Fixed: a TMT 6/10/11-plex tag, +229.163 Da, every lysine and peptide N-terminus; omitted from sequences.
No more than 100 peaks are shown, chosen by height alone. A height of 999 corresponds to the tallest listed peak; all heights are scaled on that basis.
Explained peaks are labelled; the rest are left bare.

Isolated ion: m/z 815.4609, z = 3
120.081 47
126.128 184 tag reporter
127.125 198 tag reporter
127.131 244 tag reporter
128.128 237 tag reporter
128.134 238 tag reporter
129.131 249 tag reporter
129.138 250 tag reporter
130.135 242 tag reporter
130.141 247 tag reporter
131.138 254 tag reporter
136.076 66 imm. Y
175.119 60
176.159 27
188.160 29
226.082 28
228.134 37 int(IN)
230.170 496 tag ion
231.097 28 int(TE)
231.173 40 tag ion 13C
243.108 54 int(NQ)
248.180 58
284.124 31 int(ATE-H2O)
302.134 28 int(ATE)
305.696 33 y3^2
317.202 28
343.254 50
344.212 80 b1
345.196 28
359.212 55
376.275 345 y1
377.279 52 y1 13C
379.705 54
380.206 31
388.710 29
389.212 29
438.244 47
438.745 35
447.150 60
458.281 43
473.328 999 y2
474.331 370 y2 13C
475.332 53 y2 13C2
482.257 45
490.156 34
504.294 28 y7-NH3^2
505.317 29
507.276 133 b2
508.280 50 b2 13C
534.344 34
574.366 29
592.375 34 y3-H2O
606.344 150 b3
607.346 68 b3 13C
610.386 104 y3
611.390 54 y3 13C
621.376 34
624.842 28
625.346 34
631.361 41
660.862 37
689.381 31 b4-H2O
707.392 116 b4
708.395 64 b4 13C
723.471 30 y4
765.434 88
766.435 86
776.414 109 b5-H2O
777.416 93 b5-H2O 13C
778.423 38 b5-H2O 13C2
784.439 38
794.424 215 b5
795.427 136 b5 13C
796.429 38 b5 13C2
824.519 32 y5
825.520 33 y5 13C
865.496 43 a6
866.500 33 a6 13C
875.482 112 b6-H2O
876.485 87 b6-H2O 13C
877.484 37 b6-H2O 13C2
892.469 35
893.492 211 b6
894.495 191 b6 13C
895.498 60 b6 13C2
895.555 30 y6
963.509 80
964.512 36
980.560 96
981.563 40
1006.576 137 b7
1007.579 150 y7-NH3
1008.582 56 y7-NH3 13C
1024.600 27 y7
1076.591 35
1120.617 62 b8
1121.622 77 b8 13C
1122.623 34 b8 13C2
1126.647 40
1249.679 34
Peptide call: NYVTSVINQATEATLHPK
ID confidence: fairly high
Modifications: only the fixed ones
Theoretical neutral mass: 2443.3477 Da
Intensity explained: 82%
Bonds covered: 15 of 17
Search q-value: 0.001
Taxon: Drosophila melanogaster
Observed mass: 2443.361 Da
Residues the ladder does not order: Q9-T11

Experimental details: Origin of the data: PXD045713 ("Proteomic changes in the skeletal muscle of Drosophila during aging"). Sample from Drosophila melanogaster. The sample: run type: fraction series; strain: w1118; material: thorax (skeletal muscle), male; mixed conditions: age 1 week and 8 weeks; fraction: 7. The peptides come from proteins digested with trypsin. The mass spectrometer used was Orbitrap Fusion, with HCD as the fragmentation method.